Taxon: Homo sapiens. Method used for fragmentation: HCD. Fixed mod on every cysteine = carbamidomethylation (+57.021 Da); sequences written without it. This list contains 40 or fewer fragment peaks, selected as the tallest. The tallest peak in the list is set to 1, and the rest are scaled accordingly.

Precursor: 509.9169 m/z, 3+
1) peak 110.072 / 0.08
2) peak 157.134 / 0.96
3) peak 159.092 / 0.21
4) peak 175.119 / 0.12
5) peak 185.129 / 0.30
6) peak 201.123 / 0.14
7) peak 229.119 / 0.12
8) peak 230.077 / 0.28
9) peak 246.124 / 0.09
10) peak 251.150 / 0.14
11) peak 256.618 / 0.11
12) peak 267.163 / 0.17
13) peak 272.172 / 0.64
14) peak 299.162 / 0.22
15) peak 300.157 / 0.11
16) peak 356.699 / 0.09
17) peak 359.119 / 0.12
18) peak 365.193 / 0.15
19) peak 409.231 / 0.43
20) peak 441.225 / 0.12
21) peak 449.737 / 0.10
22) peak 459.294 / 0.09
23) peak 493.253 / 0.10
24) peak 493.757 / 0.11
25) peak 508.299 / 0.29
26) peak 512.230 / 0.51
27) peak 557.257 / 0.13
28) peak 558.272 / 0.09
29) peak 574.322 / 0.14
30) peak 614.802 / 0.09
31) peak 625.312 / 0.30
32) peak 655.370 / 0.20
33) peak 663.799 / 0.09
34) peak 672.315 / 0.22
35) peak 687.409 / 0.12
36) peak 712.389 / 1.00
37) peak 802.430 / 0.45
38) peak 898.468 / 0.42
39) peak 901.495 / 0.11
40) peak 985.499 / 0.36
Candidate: ALDNESWGFVHPR
Confidence: 99%
Chemical formula: C69H98N20O20
Theoretical neutral mass: 1526.7266 Da
Explained intensity: 70%
Assignments: y1 175.12, y2 272.17, y3 409.23, y4 508.30, y5 655.37, y6 712.39, y6^2 356.70, y7 898.47, y7^2 449.74, y8 985.50, y8^2 493.25, y10^2 614.80, y11^2 672.32, b2 185.13, b3 300.16, y7-17^2 441.23, y11-17^2 663.80, a2 157.13, internal-LD-28 201.12, internal-LD 229.12, internal-DN 230.08, internal-DNE 359.12, H immonium 110.07, W immonium 159.09, y8^2+i 493.76
Likely co-fragmented peptide: LHNM[Oxidation]IVDLDNVVK/3 at m/z 509.27, with b2 251.15, b3 365.19, y4 459.29, b4 512.23, y5 574.32, b5 625.31, y6 687.41, y7 802.43, y8 901.50